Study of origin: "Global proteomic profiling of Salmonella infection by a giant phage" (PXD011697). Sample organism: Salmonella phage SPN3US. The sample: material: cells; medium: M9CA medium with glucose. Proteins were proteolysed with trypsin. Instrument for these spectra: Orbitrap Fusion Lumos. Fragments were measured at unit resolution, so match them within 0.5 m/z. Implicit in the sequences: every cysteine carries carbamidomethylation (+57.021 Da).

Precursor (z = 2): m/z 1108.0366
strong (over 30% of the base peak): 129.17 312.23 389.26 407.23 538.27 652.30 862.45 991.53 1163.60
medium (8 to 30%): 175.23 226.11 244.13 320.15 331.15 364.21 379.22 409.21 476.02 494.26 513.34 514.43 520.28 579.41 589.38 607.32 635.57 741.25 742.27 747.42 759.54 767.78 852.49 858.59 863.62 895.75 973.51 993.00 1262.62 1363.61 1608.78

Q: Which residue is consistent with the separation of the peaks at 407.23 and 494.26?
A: Subtraction gives 87.03, which matches the residue mass of serine (S) (87.03).

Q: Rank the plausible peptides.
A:
* DKYSISASTVGDEPLNPEHR [0.99]

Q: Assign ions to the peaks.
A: y1 at 175.23 | y2 at 312.23 | y4 at 538.27 | y5 at 652.30 | y7 at 862.45 | y8 at 991.53 | y10 at 1163.60 | y11 at 1262.62 | y12 at 1363.61 | y15 at 1608.78 | b2 at 244.13 | b3 at 407.23 | b4 at 494.26 | b5 at 607.32 | b8 at 852.49 | y4-H2O at 520.28 | y8-H2O at 973.51 | b2-H2O at 226.11 | b3-H2O at 389.26 | b5-H2O at 589.38 | a3 at 379.22 | a5 at 579.41 | b7-H2O or y6-H2O at 747.42 | y7 isotope at 863.62

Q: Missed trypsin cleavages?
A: Yes: after K2 (1 in all).

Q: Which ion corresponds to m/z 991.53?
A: The signal at m/z 991.53 corresponds to y8, namely the last 8 residues (EPLNPEHR), charge 1+.

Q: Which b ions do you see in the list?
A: b2, b3, b4, b5 and b8.